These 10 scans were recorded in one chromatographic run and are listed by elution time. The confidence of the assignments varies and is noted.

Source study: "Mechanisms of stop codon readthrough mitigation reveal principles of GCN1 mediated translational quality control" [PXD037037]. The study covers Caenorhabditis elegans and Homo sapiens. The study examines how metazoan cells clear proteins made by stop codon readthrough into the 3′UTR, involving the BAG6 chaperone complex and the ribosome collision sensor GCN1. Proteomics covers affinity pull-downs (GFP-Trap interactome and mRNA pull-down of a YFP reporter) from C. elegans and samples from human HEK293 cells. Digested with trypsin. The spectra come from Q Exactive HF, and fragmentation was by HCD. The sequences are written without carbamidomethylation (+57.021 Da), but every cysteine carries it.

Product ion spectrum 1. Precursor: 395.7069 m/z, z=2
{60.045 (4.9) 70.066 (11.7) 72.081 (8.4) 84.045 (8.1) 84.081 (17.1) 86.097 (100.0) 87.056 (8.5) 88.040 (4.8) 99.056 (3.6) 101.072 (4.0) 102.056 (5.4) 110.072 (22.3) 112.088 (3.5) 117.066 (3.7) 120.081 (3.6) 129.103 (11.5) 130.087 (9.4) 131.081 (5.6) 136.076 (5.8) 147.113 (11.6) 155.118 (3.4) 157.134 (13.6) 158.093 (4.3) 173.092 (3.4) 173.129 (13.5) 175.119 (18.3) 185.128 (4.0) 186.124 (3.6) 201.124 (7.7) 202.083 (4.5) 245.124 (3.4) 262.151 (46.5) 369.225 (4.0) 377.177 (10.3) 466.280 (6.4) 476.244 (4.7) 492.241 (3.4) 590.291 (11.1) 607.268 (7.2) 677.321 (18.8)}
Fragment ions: 175.119 y1 +R; 262.151 y2 +S; 377.177 y3 +D; 476.244 y4 +V; 590.291 y5 +N; 677.321 y6 +S; 201.124 b2 +LS; 158.093 y1-NH3; 245.124 y2-NH3; 173.129 a2; 202.083 int SN; 60.045 imm. S; 72.081 imm. V; 86.097 imm. L/I; 87.056 imm. N; 88.040 imm. D; 112.088 imm. R-NH3
Candidate: LSNVDSR
How sure: almost certain, 98%
Runners-up: none close
Calculated monoisotopic mass: 789.3981 Da; Matched intensity: 61%

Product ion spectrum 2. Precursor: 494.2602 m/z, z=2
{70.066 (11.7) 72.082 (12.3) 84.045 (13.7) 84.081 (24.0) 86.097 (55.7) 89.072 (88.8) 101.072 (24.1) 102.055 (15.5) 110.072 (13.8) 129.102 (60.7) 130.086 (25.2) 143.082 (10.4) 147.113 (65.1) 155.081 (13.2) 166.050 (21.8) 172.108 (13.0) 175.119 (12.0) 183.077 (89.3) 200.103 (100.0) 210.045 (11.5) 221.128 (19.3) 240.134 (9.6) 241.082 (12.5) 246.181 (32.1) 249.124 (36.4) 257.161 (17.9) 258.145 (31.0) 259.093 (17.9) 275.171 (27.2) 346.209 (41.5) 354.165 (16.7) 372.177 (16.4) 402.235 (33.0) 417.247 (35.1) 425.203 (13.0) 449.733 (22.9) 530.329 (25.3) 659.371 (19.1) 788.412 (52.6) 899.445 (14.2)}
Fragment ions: 147.113 y1 +K; 275.171 y2 +Q; 346.209 y3 +A; 417.247 y4 +A; 530.329 y5 +L; 659.371 y6 +E; 788.412 y7 +E; 200.103 b2 +AQ; 129.102 y1-H2O; 130.086 y1-NH3; 257.161 y2-H2O; 258.145 y2-NH3; 899.445 y8-NH3; 449.733 y8-H2O^2+; 183.077 b2-NH3; 172.108 a2; 143.082 int AA; 241.082 int EE-H2O; 259.093 int EE; 354.165 int EEL-H2O; 372.177 int EEL; 84.045 imm. E-H2O; 84.081 imm. K-NH3; 86.097 imm. L/I; 101.072 imm. Q; 102.055 imm. E
Candidate: AQEELAAQK
How sure: almost certain, 99%
Runners-up: none close
Calculated monoisotopic mass: 986.5033 Da; Matched intensity: 72%

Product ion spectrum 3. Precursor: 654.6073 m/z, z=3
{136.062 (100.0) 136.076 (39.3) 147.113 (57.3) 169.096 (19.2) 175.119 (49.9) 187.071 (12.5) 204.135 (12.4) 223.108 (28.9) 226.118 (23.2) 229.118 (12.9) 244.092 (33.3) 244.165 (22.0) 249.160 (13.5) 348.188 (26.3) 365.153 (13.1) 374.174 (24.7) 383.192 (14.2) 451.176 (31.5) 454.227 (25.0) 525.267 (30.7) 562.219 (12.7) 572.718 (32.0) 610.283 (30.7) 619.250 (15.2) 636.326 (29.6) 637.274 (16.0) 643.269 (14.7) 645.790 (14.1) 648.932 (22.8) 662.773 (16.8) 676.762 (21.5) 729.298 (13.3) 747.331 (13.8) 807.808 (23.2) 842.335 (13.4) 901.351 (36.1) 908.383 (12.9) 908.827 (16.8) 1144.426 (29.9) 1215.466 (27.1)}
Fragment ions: nothing assigned
Candidate: unknown

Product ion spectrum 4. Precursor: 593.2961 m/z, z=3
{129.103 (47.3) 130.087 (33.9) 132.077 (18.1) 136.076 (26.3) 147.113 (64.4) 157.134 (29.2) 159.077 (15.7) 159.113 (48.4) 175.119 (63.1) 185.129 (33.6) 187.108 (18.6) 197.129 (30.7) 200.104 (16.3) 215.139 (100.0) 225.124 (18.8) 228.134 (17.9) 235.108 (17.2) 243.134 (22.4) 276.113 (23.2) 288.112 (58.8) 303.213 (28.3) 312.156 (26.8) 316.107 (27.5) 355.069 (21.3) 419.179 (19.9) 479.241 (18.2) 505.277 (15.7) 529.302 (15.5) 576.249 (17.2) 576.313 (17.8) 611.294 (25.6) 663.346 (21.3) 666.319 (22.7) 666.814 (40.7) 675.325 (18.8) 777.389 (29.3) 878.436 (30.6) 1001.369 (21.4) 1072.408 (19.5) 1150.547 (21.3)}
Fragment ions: nothing assigned
Candidate: no peptide assigned

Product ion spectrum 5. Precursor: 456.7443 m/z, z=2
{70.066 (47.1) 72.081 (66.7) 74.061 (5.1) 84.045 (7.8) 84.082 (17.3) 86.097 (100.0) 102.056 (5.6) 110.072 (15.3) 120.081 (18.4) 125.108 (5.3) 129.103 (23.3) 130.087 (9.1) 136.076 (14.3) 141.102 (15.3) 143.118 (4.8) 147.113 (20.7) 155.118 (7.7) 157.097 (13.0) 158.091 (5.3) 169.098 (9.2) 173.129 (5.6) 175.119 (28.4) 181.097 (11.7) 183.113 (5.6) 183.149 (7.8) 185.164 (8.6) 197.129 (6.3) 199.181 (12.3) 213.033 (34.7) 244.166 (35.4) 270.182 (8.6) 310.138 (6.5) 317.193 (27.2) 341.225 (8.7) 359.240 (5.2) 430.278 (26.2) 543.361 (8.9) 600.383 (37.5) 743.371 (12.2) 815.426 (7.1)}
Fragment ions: nothing assigned
Candidate: no reliable match

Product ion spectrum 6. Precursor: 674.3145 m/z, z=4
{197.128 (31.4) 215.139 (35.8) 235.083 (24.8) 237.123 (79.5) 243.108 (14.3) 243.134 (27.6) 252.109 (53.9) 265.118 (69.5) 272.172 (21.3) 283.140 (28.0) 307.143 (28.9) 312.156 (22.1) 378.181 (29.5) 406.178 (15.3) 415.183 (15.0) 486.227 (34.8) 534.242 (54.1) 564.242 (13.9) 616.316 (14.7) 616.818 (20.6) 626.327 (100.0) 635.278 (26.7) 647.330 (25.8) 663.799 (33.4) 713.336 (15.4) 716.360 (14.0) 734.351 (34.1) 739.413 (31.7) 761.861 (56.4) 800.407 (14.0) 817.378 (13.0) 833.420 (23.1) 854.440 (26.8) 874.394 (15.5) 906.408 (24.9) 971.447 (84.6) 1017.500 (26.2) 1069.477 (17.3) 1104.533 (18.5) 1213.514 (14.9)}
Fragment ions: nothing assigned
Candidate: no confident match

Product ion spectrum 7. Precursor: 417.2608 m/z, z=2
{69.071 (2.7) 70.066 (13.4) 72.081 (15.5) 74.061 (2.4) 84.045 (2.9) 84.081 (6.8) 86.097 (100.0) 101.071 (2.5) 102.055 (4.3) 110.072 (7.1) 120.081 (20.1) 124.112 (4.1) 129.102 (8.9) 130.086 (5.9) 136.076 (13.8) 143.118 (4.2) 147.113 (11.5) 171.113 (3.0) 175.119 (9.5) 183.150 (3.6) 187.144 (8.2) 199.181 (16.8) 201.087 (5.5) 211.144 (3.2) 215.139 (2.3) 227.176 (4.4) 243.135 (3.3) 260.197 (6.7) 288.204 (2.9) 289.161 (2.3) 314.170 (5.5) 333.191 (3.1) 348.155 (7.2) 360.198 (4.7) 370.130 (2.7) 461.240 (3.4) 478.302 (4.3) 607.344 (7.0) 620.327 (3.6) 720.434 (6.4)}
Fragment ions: 147.113 y1 +K; 260.197 y2 +I; 478.302 y4 +AF; 607.344 y5 +E; 720.434 y6 +L; 227.176 b2 +IL; 129.102 y1-H2O; 130.086 y1-NH3; 199.181 a2; 201.087 int EA; 215.139 int LE-CO; 243.135 int LE; 314.170 int LEA; 348.155 int EAF; 461.240 int LEAF; 84.045 imm. E-H2O; 84.081 imm. K-NH3; 86.097 imm. L/I; 102.055 imm. E; 120.081 imm. F
Candidate: ILEAFIK
How sure: highly likely, 85%
Runners-up: none close
Calculated monoisotopic mass: 832.5058 Da; Matched intensity: 67%

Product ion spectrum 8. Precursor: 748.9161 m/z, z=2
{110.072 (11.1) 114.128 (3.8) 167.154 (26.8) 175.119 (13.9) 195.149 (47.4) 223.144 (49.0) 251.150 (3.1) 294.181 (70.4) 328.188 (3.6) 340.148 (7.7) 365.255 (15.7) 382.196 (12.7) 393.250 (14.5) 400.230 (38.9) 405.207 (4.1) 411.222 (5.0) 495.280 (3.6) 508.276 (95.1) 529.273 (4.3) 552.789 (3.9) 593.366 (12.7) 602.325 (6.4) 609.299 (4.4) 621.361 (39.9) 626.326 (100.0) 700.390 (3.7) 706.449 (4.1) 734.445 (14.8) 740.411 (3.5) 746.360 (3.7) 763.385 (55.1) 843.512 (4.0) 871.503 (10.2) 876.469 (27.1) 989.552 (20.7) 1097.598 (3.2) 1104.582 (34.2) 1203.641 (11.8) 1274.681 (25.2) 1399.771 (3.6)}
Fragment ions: nothing assigned
Candidate: unidentified

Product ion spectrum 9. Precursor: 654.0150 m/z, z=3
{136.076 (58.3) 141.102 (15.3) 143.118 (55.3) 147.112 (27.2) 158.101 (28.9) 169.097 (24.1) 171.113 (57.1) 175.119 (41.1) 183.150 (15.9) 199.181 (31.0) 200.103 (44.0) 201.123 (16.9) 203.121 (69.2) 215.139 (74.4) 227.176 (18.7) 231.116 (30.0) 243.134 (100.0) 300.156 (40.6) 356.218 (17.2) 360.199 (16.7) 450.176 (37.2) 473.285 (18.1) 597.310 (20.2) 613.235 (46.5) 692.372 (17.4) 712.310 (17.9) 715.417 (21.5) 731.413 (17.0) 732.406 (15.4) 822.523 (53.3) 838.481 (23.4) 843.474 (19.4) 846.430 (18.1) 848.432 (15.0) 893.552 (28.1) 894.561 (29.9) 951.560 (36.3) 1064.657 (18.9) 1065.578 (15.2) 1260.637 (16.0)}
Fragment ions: nothing assigned
Candidate: not identified

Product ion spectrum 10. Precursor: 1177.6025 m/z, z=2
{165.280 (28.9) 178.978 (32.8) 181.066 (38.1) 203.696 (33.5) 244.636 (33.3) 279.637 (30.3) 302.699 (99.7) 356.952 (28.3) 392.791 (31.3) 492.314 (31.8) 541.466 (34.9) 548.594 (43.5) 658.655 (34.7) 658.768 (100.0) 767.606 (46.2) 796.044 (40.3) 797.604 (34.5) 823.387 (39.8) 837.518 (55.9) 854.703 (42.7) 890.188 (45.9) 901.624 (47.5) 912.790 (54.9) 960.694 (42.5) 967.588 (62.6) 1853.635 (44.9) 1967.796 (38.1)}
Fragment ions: 823.387 y6
Candidate: EAQAFLGVLFTKEPYLDEQR
How sure: about even, 50%
Runners-up: none close